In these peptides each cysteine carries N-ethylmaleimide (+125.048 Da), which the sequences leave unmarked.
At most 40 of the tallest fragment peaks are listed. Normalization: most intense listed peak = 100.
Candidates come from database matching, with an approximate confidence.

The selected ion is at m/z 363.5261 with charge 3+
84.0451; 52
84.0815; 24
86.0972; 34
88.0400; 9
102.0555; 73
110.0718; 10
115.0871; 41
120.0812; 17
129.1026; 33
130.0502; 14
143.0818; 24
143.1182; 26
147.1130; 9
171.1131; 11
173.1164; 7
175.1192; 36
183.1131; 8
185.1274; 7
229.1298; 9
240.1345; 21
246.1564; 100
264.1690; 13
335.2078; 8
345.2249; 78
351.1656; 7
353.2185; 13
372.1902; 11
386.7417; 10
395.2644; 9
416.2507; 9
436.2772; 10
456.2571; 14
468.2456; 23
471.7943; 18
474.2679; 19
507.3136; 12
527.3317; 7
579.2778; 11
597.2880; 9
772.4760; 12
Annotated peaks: y1 +R = 175.1192; y2 +A = 246.1564; y3 +V = 345.2249; y3 2+ = 173.1164; y4 +E = 474.2679; y2-NH3 = 229.1298; y4-H2O = 456.2571; b2-H2O = 240.1345; b3-H2O = 353.2185; b4-H2O = 468.2456; b5-H2O = 597.2880; a1 = 102.0555; VA-CO internal = 143.1182; VA internal = 171.1131; imm(E-H2O) = 84.0451; imm(K-NH3) = 84.0815; imm(L/I) = 86.0972; imm(D) = 88.0400
Top hit: EKIDEEVAR
Confidence: 99%
Modified residues: none
Calculated monoisotopic mass: 1087.5510 Da
Mass error: +5.1 ppm
Bonds covered: 4 of 8
From protein: histidine--tRNA ligase (HisRS, Q9VWT1)
Position in protein: 30-38
Order not shown by the fragments: E1-E5

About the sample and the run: Sample: Drosophila melanogaster. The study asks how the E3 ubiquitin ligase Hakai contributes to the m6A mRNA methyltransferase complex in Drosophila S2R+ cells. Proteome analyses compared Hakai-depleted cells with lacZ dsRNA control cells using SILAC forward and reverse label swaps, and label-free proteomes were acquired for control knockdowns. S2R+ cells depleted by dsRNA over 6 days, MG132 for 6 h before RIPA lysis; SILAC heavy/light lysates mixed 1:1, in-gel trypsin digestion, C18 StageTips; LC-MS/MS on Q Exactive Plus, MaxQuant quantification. The sample: strain: S2R+; material: cells; silac mix: Hakai knockdown (heavy) vs lacZ control knockdown (light), forward. The proteins had been digested by trypsin. Fragmentation by HCD; spectra measured on Q Exactive Plus.